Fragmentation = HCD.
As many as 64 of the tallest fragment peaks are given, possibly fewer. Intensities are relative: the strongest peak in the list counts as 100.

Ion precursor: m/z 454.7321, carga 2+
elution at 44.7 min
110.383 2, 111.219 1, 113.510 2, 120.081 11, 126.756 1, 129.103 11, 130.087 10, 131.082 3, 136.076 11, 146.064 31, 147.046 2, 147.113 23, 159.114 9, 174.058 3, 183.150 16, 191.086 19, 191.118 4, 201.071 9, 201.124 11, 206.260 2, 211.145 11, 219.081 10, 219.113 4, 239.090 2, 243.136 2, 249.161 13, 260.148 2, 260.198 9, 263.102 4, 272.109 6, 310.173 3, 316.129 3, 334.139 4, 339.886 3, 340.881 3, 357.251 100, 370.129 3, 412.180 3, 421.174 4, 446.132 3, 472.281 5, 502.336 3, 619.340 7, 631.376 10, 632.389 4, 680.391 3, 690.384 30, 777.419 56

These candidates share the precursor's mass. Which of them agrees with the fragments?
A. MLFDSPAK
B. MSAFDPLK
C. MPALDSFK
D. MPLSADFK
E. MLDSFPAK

Best fit: B
Counting the matched b and y ions gives 2 for A, 7 for B, 2 for C, 2 for D and 2 for E.

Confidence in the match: very high
Peak annotations:
ion	m/z
y1 +K	147.113
y2 +L	260.198
y3 +P	357.251
y4 +D	472.281
y6 +AF	690.384
y7 +S	777.419
b2 +MS	219.081
y1-H2O	129.103
y1-NH3	130.087
b2-H2O	201.071
b3-H2O	272.109
a2	191.086
PL-CO internal	183.150
AF-CO internal	191.118
PL internal	211.145
AF internal	219.113
FD internal	263.102
AFD internal	334.139
SAFD internal	421.174
imm(F)	120.081